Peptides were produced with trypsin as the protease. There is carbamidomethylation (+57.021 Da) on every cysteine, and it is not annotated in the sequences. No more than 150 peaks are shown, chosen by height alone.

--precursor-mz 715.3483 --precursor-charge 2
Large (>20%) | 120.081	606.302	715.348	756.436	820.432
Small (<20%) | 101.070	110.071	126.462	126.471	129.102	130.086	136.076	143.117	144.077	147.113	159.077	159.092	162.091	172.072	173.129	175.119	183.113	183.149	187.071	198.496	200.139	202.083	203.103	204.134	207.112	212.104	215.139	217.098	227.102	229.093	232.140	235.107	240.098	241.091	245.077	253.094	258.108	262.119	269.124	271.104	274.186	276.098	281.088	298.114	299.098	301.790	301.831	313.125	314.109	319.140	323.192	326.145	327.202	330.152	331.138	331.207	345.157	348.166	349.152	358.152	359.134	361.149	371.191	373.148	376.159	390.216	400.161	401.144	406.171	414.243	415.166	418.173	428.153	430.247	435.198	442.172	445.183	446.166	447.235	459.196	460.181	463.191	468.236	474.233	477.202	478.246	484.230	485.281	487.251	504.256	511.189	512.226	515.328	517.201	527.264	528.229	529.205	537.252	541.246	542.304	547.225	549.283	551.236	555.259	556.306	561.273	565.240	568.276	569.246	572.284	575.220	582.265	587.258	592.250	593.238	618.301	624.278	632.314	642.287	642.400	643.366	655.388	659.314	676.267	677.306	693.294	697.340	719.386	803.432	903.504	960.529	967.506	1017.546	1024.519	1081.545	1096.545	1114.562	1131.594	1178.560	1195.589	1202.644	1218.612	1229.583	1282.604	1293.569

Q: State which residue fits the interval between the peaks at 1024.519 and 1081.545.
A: With a residue mass of 57.021, glycine (G) matches the gap of 57.026.

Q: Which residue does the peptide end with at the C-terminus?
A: That is arginine (R).

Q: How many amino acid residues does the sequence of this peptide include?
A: The peptide is 14 residues long.

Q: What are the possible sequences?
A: FSNGGFTLGAM[Oxidation]VGR (99%)

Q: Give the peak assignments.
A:
- 120.081: imm F
- 144.077: NG-CO internal
- 172.072: NG internal
- 175.119: y1
- 202.083: SN internal
- 207.112: a2
- 215.139: TL internal
- 217.098: b2-H2O
- 229.093: NGG internal
- 232.140: y2
- 235.107: b2
- 262.119: GGF internal
- 276.098: GAM[Oxidation] internal
- 331.138: b3-H2O
- 331.207: y3
- 349.152: b3
- 376.159: NGGF internal
- 406.171: b4
- 414.243: y4-CH4SO
- 435.198: a5
- 445.183: b5-H2O
- 446.166: b5-NH3
- 463.191: b5
- 478.246: y4
- 485.281: y5-CH4SO
- 504.256: y10-NH3++
- 542.304: y6-CH4SO
- 549.283: y5
- 592.250: b6-H2O
- 593.238: b6-NH3
- 606.302: y6
- 655.388: y7-CH4SO
- 693.294: b7-H2O
- 715.348: precursor++
- 719.386: y7
- 756.436: y8-CH4SO
- 820.432: y8
- 903.504: y9-CH4SO
- 960.529: y10-CH4SO
- 967.506: y9
- 1017.546: y11-CH4SO
- 1024.519: y10
- 1081.545: y11
- 1131.594: y12-CH4SO
- 1178.560: y12-NH3
- 1195.589: y12
- 1282.604: y13

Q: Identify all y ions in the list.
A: y1, y2, y3, y4, y5, y6, y7, y8, y9, y10, y11, y12 and y13.

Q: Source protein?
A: MYG1 protein (SMACR_06284, A0A8S9A3L3), residues 164 to 177.

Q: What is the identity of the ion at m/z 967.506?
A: The peak at m/z 967.506 belongs to y9, i.e. the last 9 residues (FTLGAMVGR), charge 1+.